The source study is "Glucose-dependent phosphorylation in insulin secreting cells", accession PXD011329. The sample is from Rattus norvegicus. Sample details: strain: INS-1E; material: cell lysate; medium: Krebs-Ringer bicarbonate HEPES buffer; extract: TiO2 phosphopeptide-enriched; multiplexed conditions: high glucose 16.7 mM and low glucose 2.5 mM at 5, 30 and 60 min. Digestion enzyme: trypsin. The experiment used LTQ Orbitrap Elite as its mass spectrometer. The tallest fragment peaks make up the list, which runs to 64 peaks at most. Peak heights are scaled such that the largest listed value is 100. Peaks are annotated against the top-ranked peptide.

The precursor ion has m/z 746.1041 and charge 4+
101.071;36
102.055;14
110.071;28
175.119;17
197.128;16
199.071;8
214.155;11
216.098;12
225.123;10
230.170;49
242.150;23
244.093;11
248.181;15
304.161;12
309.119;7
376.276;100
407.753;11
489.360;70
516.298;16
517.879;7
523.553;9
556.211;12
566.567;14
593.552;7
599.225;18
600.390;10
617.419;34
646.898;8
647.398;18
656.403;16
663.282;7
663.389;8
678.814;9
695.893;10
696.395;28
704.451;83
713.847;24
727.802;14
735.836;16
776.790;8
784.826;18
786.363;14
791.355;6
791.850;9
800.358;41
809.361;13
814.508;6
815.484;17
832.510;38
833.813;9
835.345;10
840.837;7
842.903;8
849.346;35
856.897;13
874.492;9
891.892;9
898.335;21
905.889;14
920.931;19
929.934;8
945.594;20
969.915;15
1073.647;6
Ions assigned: [(101.07, "Q immonium"), (102.06, "E immonium"), (110.07, "H immonium"), (214.16, "IQ-CO internal"), (216.10, "QS internal"), (230.17, "whole tag"), (242.15, "IQ internal"), (244.09, "NE internal"), (376.28, "y(1)"), (407.75, "y(5)-H2O^2+"), (489.36, "y(2)"), (556.21, "b(11)^3+"), (599.23, "b(12)^3+"), (600.39, "y(3)-NH3"), (617.42, "y(3)"), (663.28, "b(9)-H3PO4^2+"), (663.39, "b(4)-H3PO4"), (704.45, "y(4)"), (727.80, "b(10)-H3PO4^2+"), (776.79, "b(10)^2+"), (784.83, "b(11)-H3PO4^2+"), (815.48, "y(5)-NH3"), (832.51, "y(5)"), (833.81, "b(11)^2+"), (849.35, "b(12)-H3PO4^2+"), (898.34, "b(12)^2+"), (905.89, "b(13)-H3PO4^2+"), (945.59, "y(6)"), (969.92, "b(14)-H3PO4^2+"), (1073.65, "y(7)")]
Candidate peptides:
  [+229.1629]-RAS[+79.9663]HHES[+79.9663]DNENEIQIQSQLK[+229.1629] (confident, 99%)
Molecular formula: C112[13C]8H197N35[15N]2O47P2 | Backbone bonds with an ion: 10 of 19 | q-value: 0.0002 | Protein: Zinc finger MYM-type containing 4 (Zmym4, A0A8I5YBQ0) | Position in protein: 120-139 | Species: Rattus norvegicus | Precursor neutral mass: 2980.387 Da